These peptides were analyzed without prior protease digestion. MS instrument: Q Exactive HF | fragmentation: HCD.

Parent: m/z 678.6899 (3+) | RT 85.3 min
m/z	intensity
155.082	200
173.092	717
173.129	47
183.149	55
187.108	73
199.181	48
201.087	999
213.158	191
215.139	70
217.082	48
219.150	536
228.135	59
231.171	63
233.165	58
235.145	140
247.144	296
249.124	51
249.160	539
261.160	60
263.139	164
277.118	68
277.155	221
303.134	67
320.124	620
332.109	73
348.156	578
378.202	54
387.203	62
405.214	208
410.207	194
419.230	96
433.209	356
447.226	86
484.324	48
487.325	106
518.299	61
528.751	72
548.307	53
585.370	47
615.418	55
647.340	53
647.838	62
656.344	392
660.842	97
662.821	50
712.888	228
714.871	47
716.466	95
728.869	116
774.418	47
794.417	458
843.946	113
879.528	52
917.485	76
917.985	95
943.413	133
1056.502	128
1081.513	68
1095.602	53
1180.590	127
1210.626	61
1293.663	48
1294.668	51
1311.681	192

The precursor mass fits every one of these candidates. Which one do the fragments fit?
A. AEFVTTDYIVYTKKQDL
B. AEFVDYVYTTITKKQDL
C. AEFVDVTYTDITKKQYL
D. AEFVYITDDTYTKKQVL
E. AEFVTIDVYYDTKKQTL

D

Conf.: 0.99
Fragment assignments:
  201.087 b2
  173.092 a2
  348.156 b3
  249.160 internal YI-CO
  219.150 internal FV-CO
  794.417 y13++
  656.344 y11++
  247.144 internal FV
  712.888 y12++
  277.155 internal YI
  410.207 internal FVY
  1311.681 y11
  213.158 y2-H2O
  263.139 internal VY
  235.145 internal VY-CO
  843.946 y14++
  487.325 y4
  419.230 a4
  716.466 y6
  917.985 y15++ 13C
  447.226 b4
  917.485 y15++
  332.109 internal TDD
  215.139 internal IT
  277.118 internal EF
  231.171 y2
  647.838 y11-NH3++
  1210.626 y10
  228.135 internal QV
  615.418 y5
  378.202 internal YIT
  1095.602 y9
  647.340 y11-H2O++
  548.307 y9++
  879.528 y7
  249.124 internal EF-CO
  1294.668 y11-NH3
  217.082 internal TD
  1293.663 y11-H2O
  484.324 internal KKQV